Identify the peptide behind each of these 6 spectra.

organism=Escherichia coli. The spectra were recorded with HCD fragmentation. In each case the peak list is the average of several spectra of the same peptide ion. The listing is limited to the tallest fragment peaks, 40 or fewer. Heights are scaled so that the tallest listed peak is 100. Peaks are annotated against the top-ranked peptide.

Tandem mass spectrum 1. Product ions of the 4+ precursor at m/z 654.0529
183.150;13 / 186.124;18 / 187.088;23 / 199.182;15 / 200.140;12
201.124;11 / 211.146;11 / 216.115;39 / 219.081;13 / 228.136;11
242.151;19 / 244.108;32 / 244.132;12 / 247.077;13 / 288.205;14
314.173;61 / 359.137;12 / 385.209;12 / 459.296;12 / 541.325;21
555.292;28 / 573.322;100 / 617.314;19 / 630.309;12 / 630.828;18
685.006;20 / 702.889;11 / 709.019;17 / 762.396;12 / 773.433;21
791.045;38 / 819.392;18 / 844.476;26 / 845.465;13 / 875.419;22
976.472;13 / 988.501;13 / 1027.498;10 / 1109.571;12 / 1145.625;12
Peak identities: {"1145.625": "y9", "573.322": "y9++", "630.828": "y10++ +D", "819.392": "y13++ +DFD", "976.472": "y16++ +GEK", "685.006": "y17+++ +T", "244.108": "b2 +GW", "359.137": "b3 +D", "216.115": "a2"}
Candidate peptides:
- GWDMATGEKDFDDPLNQQHRPR, highly likely
Chemical formula: C111H165N35O37S | Stretches of unproven order: G1-W2, M4-A5, G7-K9, D10-D12, P14-R22

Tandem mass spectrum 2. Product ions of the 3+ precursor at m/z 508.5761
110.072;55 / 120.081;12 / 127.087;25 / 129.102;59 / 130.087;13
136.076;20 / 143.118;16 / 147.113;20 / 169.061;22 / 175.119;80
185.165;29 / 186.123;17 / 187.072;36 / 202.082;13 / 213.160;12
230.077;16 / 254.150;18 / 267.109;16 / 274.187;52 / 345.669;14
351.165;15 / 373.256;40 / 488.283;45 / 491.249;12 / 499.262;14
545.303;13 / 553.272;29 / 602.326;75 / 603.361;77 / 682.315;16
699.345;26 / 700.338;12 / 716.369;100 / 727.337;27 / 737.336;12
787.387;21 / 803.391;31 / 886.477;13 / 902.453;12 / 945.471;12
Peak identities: {"175.119": "y1 +R", "553.272": "y5", "345.669": "y6++ +H", "787.387": "y7 +P", "267.109": "b2 +HE", "737.336": "b6", "110.072": "immonium H", "120.081": "immonium F", "136.076": "immonium Y"}
Candidate peptides:
- HEHYGIPHGFSSR, highly likely
Chemical formula: C68H94N22O19 | Stretches of unproven order: H1-E2, H3-I6, G9-S12

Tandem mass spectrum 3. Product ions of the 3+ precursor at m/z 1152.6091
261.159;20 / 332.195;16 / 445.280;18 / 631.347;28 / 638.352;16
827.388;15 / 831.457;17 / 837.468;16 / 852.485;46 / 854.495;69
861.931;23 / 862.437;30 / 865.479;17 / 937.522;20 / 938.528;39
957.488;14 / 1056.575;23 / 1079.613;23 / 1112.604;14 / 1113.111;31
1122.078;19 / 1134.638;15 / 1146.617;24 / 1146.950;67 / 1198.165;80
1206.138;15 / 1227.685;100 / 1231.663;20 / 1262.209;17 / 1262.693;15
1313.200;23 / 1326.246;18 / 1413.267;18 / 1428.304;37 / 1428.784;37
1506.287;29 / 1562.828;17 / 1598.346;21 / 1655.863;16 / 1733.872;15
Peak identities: {"261.159": "y2 +NK", "332.195": "y3 +A", "445.280": "y4 +L", "631.347": "y6 +GE", "831.457": "y8 +TV", "1231.663": "y12", "1198.165": "y23++", "1262.209": "y24++ +K", "1326.246": "y25++ +Q", "1428.304": "y27++ +GF", "957.488": "b18++", "1056.575": "b20++ +VV", "1113.111": "b21++ +I", "1206.138": "b23++ +GE", "1313.200": "b25++ +TI", "1413.267": "b27++ +TV", "1506.287": "b29++ +GE", "1562.828": "b30++ +L", "1598.346": "b31++ +A", "1146.617": "p-H2O+++", "1146.950": "p-NH3+++", "1262.693": "y24++ isotope", "1428.784": "y27++ isotope"}
Candidate peptides:
- GSSLQQGFQKPAQAVN[+0.9840]RDVVIGETITVGELANK, highly likely
Chemical formula: C149H247N43O51 | Stretches of unproven order: G1-Q6, G7-F8, P11-D18, G22-E23, T24-I25, T26-V27, G28-E29, N32-K33

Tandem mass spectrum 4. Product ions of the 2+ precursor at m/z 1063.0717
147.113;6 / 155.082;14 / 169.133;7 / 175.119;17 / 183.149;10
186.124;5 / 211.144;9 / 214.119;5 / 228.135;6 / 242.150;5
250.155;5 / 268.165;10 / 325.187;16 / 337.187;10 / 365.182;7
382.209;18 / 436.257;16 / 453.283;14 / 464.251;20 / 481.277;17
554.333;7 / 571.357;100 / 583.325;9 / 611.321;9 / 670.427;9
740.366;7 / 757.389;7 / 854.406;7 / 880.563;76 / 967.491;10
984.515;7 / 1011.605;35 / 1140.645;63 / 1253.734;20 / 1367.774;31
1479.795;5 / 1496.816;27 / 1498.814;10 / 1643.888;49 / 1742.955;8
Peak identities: {"175.119": "y1 +R", "571.357": "y5", "670.427": "y6 +V", "880.563": "y8 +PL", "1011.605": "y9 +M", "1140.645": "y10 +E", "1253.734": "y11 +I", "1367.774": "y12 +N", "1496.816": "y13 +E", "1643.888": "y14 +F", "1742.955": "y15 +V", "155.082": "b2 +GP", "268.165": "b3 +L", "554.333": "y5-NH3", "1479.795": "y13-NH3", "250.155": "b3-H2O", "365.182": "b4-H2O", "464.251": "b5-H2O", "611.321": "b6-H2O", "740.366": "b7-H2O", "854.406": "b8-H2O", "967.491": "b9-H2O", "183.149": "PL-CO internal", "211.144": "PL internal", "228.135": "NI internal"}
Candidate peptides:
- GPLN[+0.9840]VFENIEMPLVPVLSR, almost certain
Chemical formula: C97H157N23O28S | Stretches of unproven order: G1-P2, P12-L13, P15-S18

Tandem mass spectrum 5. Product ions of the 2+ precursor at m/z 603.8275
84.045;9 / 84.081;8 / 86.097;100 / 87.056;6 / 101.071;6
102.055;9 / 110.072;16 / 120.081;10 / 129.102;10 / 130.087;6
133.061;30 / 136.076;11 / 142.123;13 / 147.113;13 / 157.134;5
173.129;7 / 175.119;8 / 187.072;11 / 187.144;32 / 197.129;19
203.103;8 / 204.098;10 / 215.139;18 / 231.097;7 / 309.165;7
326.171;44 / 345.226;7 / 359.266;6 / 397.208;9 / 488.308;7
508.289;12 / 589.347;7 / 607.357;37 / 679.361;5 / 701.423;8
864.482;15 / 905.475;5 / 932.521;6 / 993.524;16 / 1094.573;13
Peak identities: {"133.061": "y1 +N", "204.098": "y2 +A", "508.289": "b5", "607.357": "b6 +V", "932.521": "b9 +PLD", "187.072": "y2-NH3", "589.347": "b6-H2O", "326.171": "PLD internal", "397.208": "PLDA internal", "86.097": "immonium L/I", "87.056": "immonium N", "110.072": "immonium H"}
Candidate peptides:
- HTGLVVPLDAAN, highly likely
Chemical formula: C53H87N15O17 | Stretches of unproven order: H1-V5, P7-D9

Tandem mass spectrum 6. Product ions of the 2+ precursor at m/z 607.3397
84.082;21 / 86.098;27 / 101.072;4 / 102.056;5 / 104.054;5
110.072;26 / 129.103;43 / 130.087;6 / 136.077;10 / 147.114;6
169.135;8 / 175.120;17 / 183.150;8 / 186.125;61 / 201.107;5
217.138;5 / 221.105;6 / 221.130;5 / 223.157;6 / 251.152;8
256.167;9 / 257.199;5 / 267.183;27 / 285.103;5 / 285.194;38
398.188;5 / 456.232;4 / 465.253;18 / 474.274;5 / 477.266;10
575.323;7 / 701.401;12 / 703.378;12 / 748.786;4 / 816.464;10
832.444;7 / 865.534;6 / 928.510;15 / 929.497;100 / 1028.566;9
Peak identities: {"175.120": "y1 +R", "701.401": "y6", "832.444": "y7 +M", "929.497": "y8 +P", "465.253": "y8++", "1028.566": "y9 +V", "186.125": "b2 +GK", "285.194": "b3 +V", "267.183": "b3-H2O", "257.199": "a3", "84.082": "immonium K-NH3", "86.098": "immonium L/I", "101.072": "immonium Q", "104.054": "immonium M"}
Candidate peptides:
- GKVPMN[+0.9840]IVAQR, almost certain
Chemical formula: C52H92N16O15S | Stretches of unproven order: G1-K2, N6-Q10